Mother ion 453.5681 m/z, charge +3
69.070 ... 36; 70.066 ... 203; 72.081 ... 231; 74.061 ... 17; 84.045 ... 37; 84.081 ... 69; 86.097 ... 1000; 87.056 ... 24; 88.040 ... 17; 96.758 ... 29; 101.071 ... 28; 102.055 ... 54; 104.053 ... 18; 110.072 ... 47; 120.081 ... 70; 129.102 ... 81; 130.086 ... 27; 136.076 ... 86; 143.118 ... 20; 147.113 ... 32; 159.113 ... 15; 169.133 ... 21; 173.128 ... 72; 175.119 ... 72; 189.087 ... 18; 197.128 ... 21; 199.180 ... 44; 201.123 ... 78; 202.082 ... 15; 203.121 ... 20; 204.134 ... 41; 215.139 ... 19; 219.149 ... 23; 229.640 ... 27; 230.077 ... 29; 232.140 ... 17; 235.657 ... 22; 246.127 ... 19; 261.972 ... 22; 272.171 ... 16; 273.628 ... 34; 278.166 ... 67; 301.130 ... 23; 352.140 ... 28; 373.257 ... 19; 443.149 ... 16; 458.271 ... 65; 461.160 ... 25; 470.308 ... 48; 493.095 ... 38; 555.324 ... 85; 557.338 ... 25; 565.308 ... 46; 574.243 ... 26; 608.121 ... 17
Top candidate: HYC(cam)IVESPVVR 0.99
Mass error: +0.9 ppm
Matched intensity: 60%
Neutral mass: 1357.682 Da
Residues the ladder does not order: H1-Y2, V5-E6
Peak labels: {"175.12": "y1", "373.26": "y3", "470.31": "y4", "235.66": "y4++", "557.34": "y5", "301.13": "b2", "461.16": "b3", "574.24": "b4", "443.15": "b3-H2O", "169.13": "int(PV-CO)", "197.13": "int(PV)", "70.07": "P immonium", "72.08": "V immonium", "84.05": "E-H2O immonium", "86.10": "L/I immonium", "102.06": "E immonium", "110.07": "H immonium", "136.08": "Y immonium"}

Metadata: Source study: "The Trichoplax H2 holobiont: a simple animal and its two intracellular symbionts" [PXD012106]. Taxonomy: Trichoplax sp. H2. Proteins were proteolysed with trypsin. Run on Q Exactive, fragmented with HCD.